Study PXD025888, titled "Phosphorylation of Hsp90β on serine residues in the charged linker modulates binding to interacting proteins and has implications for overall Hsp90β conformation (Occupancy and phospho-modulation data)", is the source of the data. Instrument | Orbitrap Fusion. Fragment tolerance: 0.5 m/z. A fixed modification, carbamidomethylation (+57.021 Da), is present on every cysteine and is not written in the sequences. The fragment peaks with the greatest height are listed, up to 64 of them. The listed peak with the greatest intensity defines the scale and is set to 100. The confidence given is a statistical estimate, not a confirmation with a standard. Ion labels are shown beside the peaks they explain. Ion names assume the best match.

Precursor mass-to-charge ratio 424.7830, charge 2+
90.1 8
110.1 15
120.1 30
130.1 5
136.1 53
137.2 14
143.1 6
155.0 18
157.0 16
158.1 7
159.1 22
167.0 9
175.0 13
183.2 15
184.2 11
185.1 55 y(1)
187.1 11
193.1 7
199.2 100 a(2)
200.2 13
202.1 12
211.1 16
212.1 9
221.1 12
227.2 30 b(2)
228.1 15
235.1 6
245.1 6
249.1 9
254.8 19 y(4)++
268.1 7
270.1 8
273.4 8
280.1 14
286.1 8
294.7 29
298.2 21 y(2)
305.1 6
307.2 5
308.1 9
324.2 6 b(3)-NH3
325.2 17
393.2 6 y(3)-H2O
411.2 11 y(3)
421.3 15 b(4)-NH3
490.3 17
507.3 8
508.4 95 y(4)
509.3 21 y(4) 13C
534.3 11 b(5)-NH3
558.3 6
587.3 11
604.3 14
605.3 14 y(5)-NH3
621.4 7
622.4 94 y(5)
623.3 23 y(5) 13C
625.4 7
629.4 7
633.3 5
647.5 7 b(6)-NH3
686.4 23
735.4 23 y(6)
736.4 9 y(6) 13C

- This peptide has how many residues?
  It has 7 residues.

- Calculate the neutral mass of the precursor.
  From (m/z − 1.00728) × 2 we get 847.551 Da.

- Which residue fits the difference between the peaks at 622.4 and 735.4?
  The residue matching the gap of 113.0 is leucine or isoleucine (L/I), residue mass 113.1.

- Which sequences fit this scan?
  {"LLNPLIR(+10)": "99%"}

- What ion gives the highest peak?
  m/z 199.2 is due to a(2), that is, the first 2 residues (LL), charge 1+, minus CO.

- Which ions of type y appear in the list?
  y1, y2, y3, y4, y5 and y6.